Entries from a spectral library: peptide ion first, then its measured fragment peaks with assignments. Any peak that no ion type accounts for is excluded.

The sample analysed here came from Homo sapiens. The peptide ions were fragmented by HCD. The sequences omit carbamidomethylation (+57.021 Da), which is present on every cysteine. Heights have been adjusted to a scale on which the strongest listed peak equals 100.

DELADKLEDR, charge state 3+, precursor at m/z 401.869
[112.0874,2] = imm. R-NH3;
[157.1345,16] = internal LA-CO;
[158.0929,8] = y1-NH3+;
[175.1197,69] = y1+;
[185.1293,14] = internal LA;
[215.1406,12] = internal EL-CO;
[217.0827,100] = a2+;
[243.1355,4] = internal EL;
[244.1309,12] = internal DK;
[245.0779,62] = b2+;
[290.1472,32] = y2+;
[300.1574,8] = internal LAD;
[315.1703,3] = internal ADK;
[322.1757,9] = y5-NH3++;
[330.6893,30] = y5++;
[379.6910,9] = y6-NH3++;
[388.2019,35] = y6++;
[414.7182,10] = y7-H2O++;
[419.1898,54] = y3+;
[423.7214,82] = y7++;
[428.2510,5] = internal LADK;
[471.2544,4] = y8-H2O++;
[480.2631,54] = y8++;
[532.2747,82] = y4+;
[535.7822,9] = y9-H2O++;
[660.3737,28] = y5+;
[775.3943,38] = y6+;
[846.4432,16] = y7+
Confidence: almost certain

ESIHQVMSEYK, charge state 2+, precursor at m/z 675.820
[110.0713,40] = imm. H;
[129.1019,68] = y1-H2O+;
[130.0858,27] = y1-NH3+;
[136.0753,47] = imm. Y;
[147.1126,56] = y1+;
[199.0699,18] = b2-H2O+;
[201.1224,6] = internal SI;
[217.0808,18] = b2+;
[251.1483,7] = internal IH;
[266.1234,24] = internal HQ;
[292.1642,9] = y2-H2O+;
[310.1750,98] = y2+;
[312.1551,6] = b3-H2O+;
[421.2116,22] = y3-H2O+;
[449.2118,24] = b4-H2O+;
[467.2216,22] = b4+;
[511.2423,96] = y8++;
[526.2496,28] = y4+;
[567.7811,7] = y9++;
[568.2858,8] = y9++ isotope;
[577.2706,25] = b5-H2O+;
[595.2807,25] = b5+;
[611.3041,10] = y10++;
[657.2937,34] = y5+;
[666.8146,100] = precursor-H2O++;
[694.3453,28] = b6+;
[756.3563,42] = y6+;
[807.3768,20] = b7-H2O+;
[825.3881,17] = b7+;
[866.4022,8] = y7-H2O+;
[867.3878,32] = y7-NH3+;
[884.4162,67] = y7+;
[894.4136,7] = b8-H2O+;
[1021.4716,54] = y8+;
[1023.4587,27] = b9-H2O+;
[1041.4675,20] = b9+
Confidence: almost certain

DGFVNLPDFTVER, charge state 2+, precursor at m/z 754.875
[120.0810,31] = imm. F;
[158.0929,2] = y1-NH3+;
[173.0561,3] = b2+;
[173.1289,2] = internal TV-CO;
[175.1194,17] = y1+;
[183.1134,2] = internal TV-H2O;
[200.1400,4] = internal NL-CO;
[201.1239,2] = internal TV;
[213.0873,3] = internal PD;
[214.1190,8] = internal VN;
[219.1493,3] = internal FV-CO;
[228.1345,5] = internal NL;
[247.1448,2] = internal FV;
[287.1361,2] = y2-NH3+;
[292.1300,4] = a3+;
[304.1647,3] = y2+;
[320.1248,33] = b3+;
[327.2036,2] = internal VNL;
[360.1570,2] = internal PDF;
[361.1880,3] = internal FVN;
[391.1994,2] = a4+;
[403.2300,3] = y3+;
[419.1915,5] = b4+;
[432.2131,3] = y7++;
[461.2037,4] = internal PDFT;
[487.2551,2] = y4-NH3+;
[504.2800,3] = y4+;
[516.2111,3] = b5-NH3+;
[533.2366,2] = b5+;
[560.2732,2] = internal PDFTV;
[629.2934,2] = b6-NH3+;
[646.3223,5] = b6+;
[651.3474,34] = y5+;
[689.3170,2] = internal PDFTVE;
[749.3483,2] = y6-NH3+;
[766.3743,6] = y6+;
[845.4180,2] = y7-H2O+;
[846.4008,4] = y7-NH3+;
[863.4275,100] = y7+;
[959.4846,1] = y8-NH3+;
[976.5117,21] = y8+;
[1073.5282,8] = y9-NH3+;
[1090.5549,46] = y9+;
[1172.5947,2] = y10-NH3+;
[1189.6230,12] = y10+
Confidence: almost certain

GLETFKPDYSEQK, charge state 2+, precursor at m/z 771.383
[120.0820,4] = imm. F;
[129.1032,41] = y1-H2O+;
[130.0867,6] = y1-NH3+;
[136.0764,4] = imm. Y;
[143.1185,30] = a2+;
[147.1132,9] = y1+;
[171.1137,27] = b2+;
[217.0817,4] = internal SE;
[231.0981,4] = internal ET;
[257.1613,18] = y2-H2O+;
[258.1454,17] = y2-NH3+;
[275.1717,10] = y2+;
[276.1721,21] = internal FK;
[300.1577,20] = b3+;
[383.1936,11] = b4-H2O+;
[386.2045,5] = y3-H2O+;
[401.2067,21] = b4+;
[491.2549,6] = y4+;
[497.7513,6] = y8++;
[530.2631,23] = b5-H2O+;
[548.2740,7] = b5+;
[621.8083,24] = y10++;
[654.3130,22] = y5+;
[686.3295,22] = y11++;
[762.3761,22] = precursor-H2O++;
[849.3672,10] = y7-NH3+;
[866.3957,100] = y7+;
[994.4814,45] = y8+;
[1141.5555,20] = y9+;
[1242.6182,9] = y10+;
[1267.5885,7] = b11+
Confidence: almost certain

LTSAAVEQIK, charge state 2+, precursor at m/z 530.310
[129.1032,71] = y1-H2O+;
[130.0871,8] = y1-NH3+;
[131.0816,5] = internal SA-CO;
[147.1136,29] = y1+;
[159.0771,6] = internal SA;
[187.1454,50] = a2+;
[189.0898,6] = internal TS;
[197.1294,16] = b2-H2O+;
[201.1254,12] = internal VE-CO;
[215.1403,36] = b2+;
[229.1194,14] = internal VE;
[388.2551,7] = y3+;
[499.2956,8] = y4-H2O+;
[517.3024,32] = y4+;
[616.3702,33] = y5+;
[687.4097,44] = y6+;
[758.4391,28] = y7+;
[845.4815,100] = y8+;
[946.5198,15] = y9+
Confidence: almost certain